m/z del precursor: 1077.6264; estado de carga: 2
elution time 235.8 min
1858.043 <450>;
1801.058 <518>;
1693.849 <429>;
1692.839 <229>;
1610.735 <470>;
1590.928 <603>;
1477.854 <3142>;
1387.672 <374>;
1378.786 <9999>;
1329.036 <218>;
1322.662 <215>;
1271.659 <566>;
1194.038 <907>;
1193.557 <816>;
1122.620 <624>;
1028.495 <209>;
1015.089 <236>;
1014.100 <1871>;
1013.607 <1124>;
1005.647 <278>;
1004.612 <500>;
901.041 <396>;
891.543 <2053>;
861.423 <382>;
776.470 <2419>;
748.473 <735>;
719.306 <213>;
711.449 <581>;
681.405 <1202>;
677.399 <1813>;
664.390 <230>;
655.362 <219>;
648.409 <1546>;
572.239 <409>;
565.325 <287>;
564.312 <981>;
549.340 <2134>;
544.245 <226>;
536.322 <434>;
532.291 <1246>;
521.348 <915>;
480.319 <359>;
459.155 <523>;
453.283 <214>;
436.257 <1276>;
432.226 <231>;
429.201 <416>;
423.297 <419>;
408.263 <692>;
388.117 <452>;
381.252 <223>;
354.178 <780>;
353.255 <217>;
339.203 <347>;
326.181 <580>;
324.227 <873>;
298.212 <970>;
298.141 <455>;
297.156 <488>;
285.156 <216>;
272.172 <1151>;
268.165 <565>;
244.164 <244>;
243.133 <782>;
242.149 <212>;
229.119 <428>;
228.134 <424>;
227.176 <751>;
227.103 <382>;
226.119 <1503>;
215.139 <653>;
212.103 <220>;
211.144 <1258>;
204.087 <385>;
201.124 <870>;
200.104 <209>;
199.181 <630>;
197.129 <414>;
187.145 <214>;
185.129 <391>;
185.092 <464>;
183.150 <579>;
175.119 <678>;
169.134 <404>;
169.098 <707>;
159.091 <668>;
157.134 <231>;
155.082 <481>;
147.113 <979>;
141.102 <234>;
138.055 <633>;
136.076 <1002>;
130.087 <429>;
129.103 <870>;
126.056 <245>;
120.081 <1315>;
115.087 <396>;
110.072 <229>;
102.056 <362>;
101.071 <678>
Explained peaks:
  175.119 y1
  272.172 y2
  681.405 y7
  891.543 y9
  1378.786 y13
  1477.854 y14
  1590.928 y15
  901.041 y17^2+
  226.119 b3
  297.156 b4
  354.178 b5
  564.312 b7
  677.399 b8
  776.470 b9
  453.283 y4-NH3
  101.071 a2
  326.181 a5
  536.322 a7
  748.473 a9
  141.102 internal AP-CO
  155.082 internal GP
  169.098 internal AP
  169.134 internal VP-CO
  183.150 internal PL-CO
  197.129 internal VP
  199.181 internal LI-CO
  211.144 internal PL
  212.103 internal PGG
  227.176 internal LI
  228.134 internal NL
  268.165 internal GPL
  324.227 internal PLI
  339.203 internal AGPL
  381.252 internal GPLI
  423.297 internal PLIV
  436.257 internal PAGPL
  549.340 internal PAGPLI
  136.076 imm Y
Match: GAPAGPLIVPYNLPLPGGVVPR (confident, 99%)
Chemical formula: C102H164N26O25
Share of listed intensity explained: 57%
Protein: Galectin-3 (LGALS3, P17931)
Observed mass: 2153.238 Da

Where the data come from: The material is from Homo sapiens. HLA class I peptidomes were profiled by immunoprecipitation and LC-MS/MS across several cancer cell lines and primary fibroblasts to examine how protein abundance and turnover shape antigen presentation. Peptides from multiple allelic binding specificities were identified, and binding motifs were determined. Sample details: material: cells; extract: HLA class I bound peptides (immunoprecipitation); fraction: SCX fraction 1. MS/MS fragmentation: HCD.